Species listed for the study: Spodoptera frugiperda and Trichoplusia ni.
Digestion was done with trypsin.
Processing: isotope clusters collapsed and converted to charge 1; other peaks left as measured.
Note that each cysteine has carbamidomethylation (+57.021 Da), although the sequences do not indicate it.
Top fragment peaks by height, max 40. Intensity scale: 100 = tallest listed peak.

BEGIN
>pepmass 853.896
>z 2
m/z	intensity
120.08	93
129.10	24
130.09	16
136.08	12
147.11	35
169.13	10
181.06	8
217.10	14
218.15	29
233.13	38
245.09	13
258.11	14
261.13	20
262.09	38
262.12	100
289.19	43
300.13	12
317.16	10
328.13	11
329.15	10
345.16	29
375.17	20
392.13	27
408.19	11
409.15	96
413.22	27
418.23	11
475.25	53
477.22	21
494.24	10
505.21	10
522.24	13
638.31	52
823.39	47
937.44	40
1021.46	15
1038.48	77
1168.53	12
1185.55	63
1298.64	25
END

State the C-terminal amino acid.
Lysine, K.

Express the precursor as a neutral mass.
1705.777 Da, obtained as 2 × (m/z − 1.00728).

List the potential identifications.
FNM(ox)LFTNGQYGEAAK
Conf.: near certain, 99%

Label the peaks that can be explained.
120.08 F immonium; 129.10 y1-H2O; 130.09 y1-NH3; 136.08 Y immonium; 147.11 y1; 218.15 y2; 233.13 internal M(ox)L-CO; 245.09 b2-NH3; 258.11 internal GEA; 261.13 internal M(ox)L; 262.09 internal NM(ox); 262.12 b2; 289.19 y3; 300.13 internal NGQ; 329.15 internal GEAA; 345.16 b3-CH4SO; 375.17 internal NM(ox)L; 392.13 b3-NH3; 408.19 internal M(ox)LF; 409.15 b3; 418.23 y4; 475.25 y5; 494.24 a4; 505.21 b4-NH3; 522.24 b4; 638.31 y6; 823.39 y8; 937.44 y9; 1021.46 y10-NH3; 1038.48 y10; 1168.53 y11-NH3; 1185.55 y11; 1298.64 y12

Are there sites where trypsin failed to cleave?
None.

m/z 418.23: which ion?
m/z: 418.23 | Ion: y4 | Description: the last 4 residues (EAAK), charge 1+